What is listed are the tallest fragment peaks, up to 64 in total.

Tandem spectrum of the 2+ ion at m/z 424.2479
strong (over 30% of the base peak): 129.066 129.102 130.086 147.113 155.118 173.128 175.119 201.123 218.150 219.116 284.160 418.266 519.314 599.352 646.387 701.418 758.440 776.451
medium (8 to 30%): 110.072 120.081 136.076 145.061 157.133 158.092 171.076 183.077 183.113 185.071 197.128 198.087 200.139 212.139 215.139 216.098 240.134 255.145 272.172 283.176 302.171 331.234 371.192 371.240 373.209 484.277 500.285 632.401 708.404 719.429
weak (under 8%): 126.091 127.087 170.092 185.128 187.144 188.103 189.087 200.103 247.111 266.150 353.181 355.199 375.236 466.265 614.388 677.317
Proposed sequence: AGSLTSLAK
Posterior probability: 99%
Monoisotopic mass: 846.4811 Da
Precursor error: +0.2 ppm
Intensity explained: 57%
Precursor neutral mass: 846.481 Da
Order not shown by the fragments: none
Peak assignments: 147.113: y1, 218.150: y2, 331.234: y3, 418.266: y4, 519.314: y5, 632.401: y6, 719.429: y7, 776.451: y8, 129.066: b2, 216.098: b3, 129.102: y1-H2O, 130.086: y1-NH3, 200.139: y2-H2O, 201.123: y2-NH3, 614.388: y6-H2O, 701.418: y7-H2O, 758.440: y8-H2O, 198.087: b3-H2O, 188.103: a3, 145.061: internal GS, 157.133: internal LA-CO, 171.076: internal TS-H2O, 185.128: internal LA, 187.144: internal LT-CO, 189.087: internal TS, 197.128: internal LT-H2O, 215.139: internal LT, 284.160: internal SLT-H2O, 302.171: internal SLT, 373.209: internal TSLA

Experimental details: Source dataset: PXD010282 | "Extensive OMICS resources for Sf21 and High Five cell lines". The study covers Spodoptera frugiperda and Trichoplusia ni. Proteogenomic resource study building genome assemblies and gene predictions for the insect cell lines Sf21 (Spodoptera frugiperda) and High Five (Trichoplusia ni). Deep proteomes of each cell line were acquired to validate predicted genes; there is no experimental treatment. Experimental condition: strain: Sf21; material: cells; extract: tryptic peptides, high pH reversed-phase prefractionated; method: MaxQuant Andromeda peak list, HCD FTMS. Enzyme: trypsin. The software merged each recognised isotope cluster into one peak at charge 1.